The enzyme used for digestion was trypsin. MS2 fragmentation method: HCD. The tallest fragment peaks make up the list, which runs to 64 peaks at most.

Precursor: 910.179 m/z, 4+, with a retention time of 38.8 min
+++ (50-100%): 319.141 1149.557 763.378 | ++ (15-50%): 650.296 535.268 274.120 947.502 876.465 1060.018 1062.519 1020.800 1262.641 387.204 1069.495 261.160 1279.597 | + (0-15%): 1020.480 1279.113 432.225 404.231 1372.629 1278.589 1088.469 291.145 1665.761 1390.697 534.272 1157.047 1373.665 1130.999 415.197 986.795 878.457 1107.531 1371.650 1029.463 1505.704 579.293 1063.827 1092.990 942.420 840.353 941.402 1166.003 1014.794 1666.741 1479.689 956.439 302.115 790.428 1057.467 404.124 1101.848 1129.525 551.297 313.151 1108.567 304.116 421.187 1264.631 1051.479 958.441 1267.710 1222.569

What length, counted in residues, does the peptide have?
Residues: 32.

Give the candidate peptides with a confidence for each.
GNFLFTSESVNEGHPDKIC(+57.02)DQISDAILDSC(+57.02)LR - 0.99

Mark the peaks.
535.268 y4
650.296 y5
763.378 y6
876.465 y7
947.502 y8
1062.519 y9
1149.557 y10
1262.641 y11
1390.697 y12
1665.761 y14
1060.018 y18++
1157.047 y20++
1278.589 y22++
1371.650 y24++
1479.689 y26++
986.795 y26+++
1020.480 y27+++
1069.495 y28+++
319.141 b3
432.225 b4
579.293 b5
1373.665 y12-NH3
302.115 b3-NH3
415.197 b4-NH3
1279.597 b23-H2O++
1372.629 b25-H2O++
1666.741 b30-H2O++
291.145 a3
404.231 a4
551.297 a5
261.160 internal FL
304.116 internal SES
404.124 internal C(+57.02)DQ
421.187 internal EGHP

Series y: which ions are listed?
y4, y5, y6, y7, y8, y9, y10, y11, y12, y14, y18, y20, y22, y24, y26, y27 and y28.

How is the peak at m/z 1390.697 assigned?
Identity of m/z 1390.697: y12 - the last 12 residues (QISDAILDSCLR), charge 1+.